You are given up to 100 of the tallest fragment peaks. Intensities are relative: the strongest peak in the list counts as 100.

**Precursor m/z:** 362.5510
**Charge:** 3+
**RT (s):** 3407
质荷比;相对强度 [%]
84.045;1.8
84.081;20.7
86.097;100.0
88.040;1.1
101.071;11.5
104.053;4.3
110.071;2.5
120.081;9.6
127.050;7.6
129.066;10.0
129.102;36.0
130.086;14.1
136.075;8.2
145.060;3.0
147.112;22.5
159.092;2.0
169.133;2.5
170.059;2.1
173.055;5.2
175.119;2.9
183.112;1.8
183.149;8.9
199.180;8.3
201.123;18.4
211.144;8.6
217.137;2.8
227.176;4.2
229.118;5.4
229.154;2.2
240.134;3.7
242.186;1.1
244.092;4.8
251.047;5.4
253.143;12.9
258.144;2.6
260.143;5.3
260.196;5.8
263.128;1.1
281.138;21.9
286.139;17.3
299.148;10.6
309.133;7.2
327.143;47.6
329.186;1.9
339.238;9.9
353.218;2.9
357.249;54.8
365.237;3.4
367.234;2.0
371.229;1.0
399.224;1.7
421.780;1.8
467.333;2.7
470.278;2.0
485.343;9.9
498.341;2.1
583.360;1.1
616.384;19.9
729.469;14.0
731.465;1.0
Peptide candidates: {"AGDLLMKPLK": "99%"}
Modified residues: none
Molecular formula: C49H88N12O13S
Calculated monoisotopic mass: 1084.6315 Da
Mass error: -0.3 ppm
Share of listed intensity explained: 72%
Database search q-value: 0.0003
Measured neutral mass: 1084.631 Da
Identified fragments: {"Imm-K-NH3": 84.081, "Imm-L/I": 86.097, "Imm-D": 88.040, "a2": 101.071, "Imm-M": 104.053, "b2": 129.066, "y1-H2O": 129.102, "y1-NH3": 130.086, "int. GD-CO": 145.060, "y1": 147.112, "int. GD": 173.055, "int. PL-CO": 183.149, "int. LL-CO": 199.180, "int. DL-CO": 201.123, "int. PL": 211.144, "int. LL": 227.176, "int. DL": 229.118, "y2-H2O": 242.186, "b3": 244.092, "int. MK": 260.143, "y2": 260.196, "int. GDL": 286.139, "y3-H2O": 339.238, "y3": 357.249, "y6^2+": 365.237, "int. GDLL": 399.224, "y7^2+": 421.780, "y4-H2O": 467.333, "int. LMKP": 470.278, "y4": 485.343, "y5": 616.384, "y6": 729.469}

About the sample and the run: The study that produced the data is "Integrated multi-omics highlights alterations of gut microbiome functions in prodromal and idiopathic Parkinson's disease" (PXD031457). Fecal proteins reduced (DTT), alkylated (iodoacetamide), SP3 bead clean-up, trypsin digestion, two peptide elution fractions; nanoLC on Acclaim PepMap C18 coupled via TriVersa NanoMate to Q Exactive HF, full MS 350-1550 m/z at 120,000 resolution, label-free. Recorded for this sample: organism: human gut metagenome; material: feces. The digesting enzyme was trypsin. The spectra were recorded on Q Exactive HF.